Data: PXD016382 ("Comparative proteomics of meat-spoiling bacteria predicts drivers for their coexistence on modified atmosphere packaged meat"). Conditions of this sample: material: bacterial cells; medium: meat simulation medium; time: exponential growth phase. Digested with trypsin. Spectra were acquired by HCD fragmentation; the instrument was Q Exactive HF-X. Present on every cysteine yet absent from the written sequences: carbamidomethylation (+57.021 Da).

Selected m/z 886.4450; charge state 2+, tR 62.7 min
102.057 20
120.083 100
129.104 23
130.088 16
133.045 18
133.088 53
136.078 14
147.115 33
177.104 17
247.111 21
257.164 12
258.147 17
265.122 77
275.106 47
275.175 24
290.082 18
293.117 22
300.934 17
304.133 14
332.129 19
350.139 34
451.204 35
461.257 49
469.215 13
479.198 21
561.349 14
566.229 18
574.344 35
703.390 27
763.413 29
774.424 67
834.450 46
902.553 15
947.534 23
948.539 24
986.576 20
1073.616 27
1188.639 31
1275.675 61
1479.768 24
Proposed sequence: EYGFSDSVIAELWQK
P(correct): 99%
PTMs: none; Matched intensity: 70%; Backbone bonds with an ion: 12 of 14; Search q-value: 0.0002; Protein: Carbamoyl phosphate synthase large chain (carB, A0A7Z8G4P0); Stretches of unproven order: E1-Y2, V8-I9
Fragment annotation: 147.115 y1, 275.175 y2, 461.257 y3, 574.344 y4, 703.390 y5, 774.424 y6, 986.576 y8, 1073.616 y9, 1188.639 y10, 1275.675 y11, 1479.768 y13, 293.117 b2, 350.139 b3, 129.104 y1-H2O, 130.088 y1-NH3, 257.164 y2-H2O, 258.147 y2-NH3, 275.106 b2-H2O, 332.129 b3-H2O, 479.198 b4-H2O, 566.229 b5-H2O, 102.057 a1, 265.122 a2, 120.083 imm F, 136.078 imm Y
Probable second peptide in the scan: DKLDEM[Oxidation]DLEEACELLASDGMLIK (3+, m/z 885.43): 561.349 y5, 763.413 y7, 834.450 y8, 947.534 y9